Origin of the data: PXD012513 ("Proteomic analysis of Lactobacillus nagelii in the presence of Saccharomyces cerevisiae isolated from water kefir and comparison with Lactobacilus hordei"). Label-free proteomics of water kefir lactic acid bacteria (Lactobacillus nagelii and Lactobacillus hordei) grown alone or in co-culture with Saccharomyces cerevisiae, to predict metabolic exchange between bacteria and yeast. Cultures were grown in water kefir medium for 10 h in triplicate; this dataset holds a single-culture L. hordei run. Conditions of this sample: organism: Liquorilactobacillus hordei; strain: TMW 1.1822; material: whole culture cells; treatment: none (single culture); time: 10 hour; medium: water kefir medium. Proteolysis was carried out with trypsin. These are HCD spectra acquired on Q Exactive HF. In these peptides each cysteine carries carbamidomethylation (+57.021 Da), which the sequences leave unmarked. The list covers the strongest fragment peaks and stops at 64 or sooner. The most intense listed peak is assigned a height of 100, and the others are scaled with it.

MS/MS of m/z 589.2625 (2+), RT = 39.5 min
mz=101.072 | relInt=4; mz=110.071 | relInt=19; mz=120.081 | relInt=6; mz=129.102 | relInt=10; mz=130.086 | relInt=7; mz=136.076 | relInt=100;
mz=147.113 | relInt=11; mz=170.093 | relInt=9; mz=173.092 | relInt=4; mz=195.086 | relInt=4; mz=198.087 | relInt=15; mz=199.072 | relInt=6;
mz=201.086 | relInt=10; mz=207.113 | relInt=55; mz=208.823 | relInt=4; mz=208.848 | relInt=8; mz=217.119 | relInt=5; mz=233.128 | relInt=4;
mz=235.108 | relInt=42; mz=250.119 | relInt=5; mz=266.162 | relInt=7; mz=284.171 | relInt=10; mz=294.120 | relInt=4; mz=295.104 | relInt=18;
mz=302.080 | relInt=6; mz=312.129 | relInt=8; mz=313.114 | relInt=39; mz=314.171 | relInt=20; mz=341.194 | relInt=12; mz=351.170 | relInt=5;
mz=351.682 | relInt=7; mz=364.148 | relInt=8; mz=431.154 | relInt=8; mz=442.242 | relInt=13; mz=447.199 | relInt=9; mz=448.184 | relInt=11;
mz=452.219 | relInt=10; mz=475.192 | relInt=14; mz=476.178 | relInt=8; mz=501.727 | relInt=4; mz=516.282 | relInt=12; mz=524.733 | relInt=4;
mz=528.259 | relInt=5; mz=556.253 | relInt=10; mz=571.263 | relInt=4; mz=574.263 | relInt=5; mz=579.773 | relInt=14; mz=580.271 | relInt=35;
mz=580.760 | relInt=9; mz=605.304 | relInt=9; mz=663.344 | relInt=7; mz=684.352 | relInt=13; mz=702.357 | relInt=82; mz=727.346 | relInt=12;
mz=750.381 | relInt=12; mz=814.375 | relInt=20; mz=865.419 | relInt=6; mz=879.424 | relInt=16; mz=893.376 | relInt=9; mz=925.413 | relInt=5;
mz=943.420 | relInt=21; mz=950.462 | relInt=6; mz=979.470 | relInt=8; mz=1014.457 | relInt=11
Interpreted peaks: y1 = 147.113, y3 = 351.170, y4 = 452.219, y6 = 580.271, y7 = 727.346, y8 = 814.375, y9 = 943.420, y10 = 1014.457, b2 = 235.108, b3 = 364.148, y1-H2O = 129.102, y1-NH3 = 130.086, y7-CH4SO = 663.344, y8-CH4SO = 750.381, y9-CH4SO = 879.424, y9-H2O = 925.413, y10-CH4SO = 950.462, a2 = 207.113, internal-AT = 173.092, internal-AE = 201.086, imm(F) = 120.081, imm(Y) = 136.076
Possible peptides:
  YAESFGATGM[Oxidation]K [0.99]
Chemical formula: C51H76N12O18S; Monoisotopic mass: 1176.5121 Da; Protein match: Acetolactate synthase large subunit (BSQ49_01410, A0A3Q8CL59); Organism: Liquorilactobacillus hordei; Observed mass: 1176.510 Da